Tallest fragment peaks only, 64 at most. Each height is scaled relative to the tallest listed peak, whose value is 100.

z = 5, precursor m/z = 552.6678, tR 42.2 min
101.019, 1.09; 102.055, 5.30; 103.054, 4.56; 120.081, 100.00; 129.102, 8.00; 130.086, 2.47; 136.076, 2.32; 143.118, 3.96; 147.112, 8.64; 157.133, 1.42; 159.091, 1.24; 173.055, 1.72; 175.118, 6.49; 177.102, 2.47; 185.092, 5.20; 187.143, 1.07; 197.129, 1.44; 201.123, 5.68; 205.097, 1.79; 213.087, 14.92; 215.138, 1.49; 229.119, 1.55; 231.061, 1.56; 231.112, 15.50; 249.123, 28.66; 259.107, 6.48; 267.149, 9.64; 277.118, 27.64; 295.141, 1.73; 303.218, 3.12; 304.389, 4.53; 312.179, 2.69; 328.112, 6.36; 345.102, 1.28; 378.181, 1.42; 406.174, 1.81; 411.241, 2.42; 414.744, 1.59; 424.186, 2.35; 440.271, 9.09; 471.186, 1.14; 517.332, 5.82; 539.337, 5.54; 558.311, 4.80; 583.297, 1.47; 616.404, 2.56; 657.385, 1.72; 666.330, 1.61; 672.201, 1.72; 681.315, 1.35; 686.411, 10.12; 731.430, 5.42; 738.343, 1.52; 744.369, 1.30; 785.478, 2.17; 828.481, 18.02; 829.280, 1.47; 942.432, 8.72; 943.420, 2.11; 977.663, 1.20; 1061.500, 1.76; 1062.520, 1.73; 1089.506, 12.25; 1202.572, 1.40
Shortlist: none found
Measured neutral mass: 2758.303 Da

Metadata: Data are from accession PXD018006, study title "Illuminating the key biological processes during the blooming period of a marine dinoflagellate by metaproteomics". Derived from Prorocentrum donghaiense. Experimental condition: material: cells (field phytoplankton); setting: coastal sea, dinoflagellate bloom area; extract: tryptic peptides, high-pH reversed-phase fraction. The peptides result from digestion with trypsin. Fragment spectra were generated by HCD and measured on Q Exactive HF.